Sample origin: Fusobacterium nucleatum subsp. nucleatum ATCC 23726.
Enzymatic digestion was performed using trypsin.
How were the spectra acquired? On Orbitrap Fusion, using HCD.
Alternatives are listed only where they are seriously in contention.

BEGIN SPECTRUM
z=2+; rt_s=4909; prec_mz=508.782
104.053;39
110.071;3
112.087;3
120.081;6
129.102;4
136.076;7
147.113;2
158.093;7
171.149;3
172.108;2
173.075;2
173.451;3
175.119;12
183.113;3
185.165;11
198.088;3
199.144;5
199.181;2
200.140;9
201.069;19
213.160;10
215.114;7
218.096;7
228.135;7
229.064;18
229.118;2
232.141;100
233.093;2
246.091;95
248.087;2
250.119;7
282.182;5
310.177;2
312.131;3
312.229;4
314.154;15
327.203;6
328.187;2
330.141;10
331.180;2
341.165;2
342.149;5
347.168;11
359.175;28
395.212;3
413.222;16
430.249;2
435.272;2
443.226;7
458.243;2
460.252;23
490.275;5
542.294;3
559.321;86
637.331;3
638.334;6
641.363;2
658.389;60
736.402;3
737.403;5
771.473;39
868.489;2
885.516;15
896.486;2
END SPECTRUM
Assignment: MNLVVLN(+0.98)GR 50%; MNIVVLN(+0.98)GR 50%
Annotation under the best match: 104.053 is imm M, 112.087 is imm R-NH3, 158.093 is y1-NH3, 171.149 is internal VV-CO, 175.119 is y1, 185.165 is internal LV-CO, 199.144 is internal VV, 200.140 is internal NL-CO, 213.160 is internal LV, 215.114 is y2-NH3, 218.096 is a2, 228.135 is internal NL, 229.064 is b2-NH3, 229.118 is internal LN(+0.98), 232.141 is y2, 246.091 is b2, 312.229 is internal LVV, 327.203 is internal NLV, 328.187 is internal VLN(+0.98), 330.141 is y3-NH3, 331.180 is a3, 341.165 is b3-H2O, 342.149 is b3-NH3, 347.168 is y3, 359.175 is b3, 430.249 is a4, 443.226 is y4-NH3, 458.243 is b4, 460.252 is y4, 542.294 is y5-NH3, 559.321 is y5, 641.363 is y6-NH3, 658.389 is y6, 771.473 is y7, 868.489 is y8-NH3, 885.516 is y8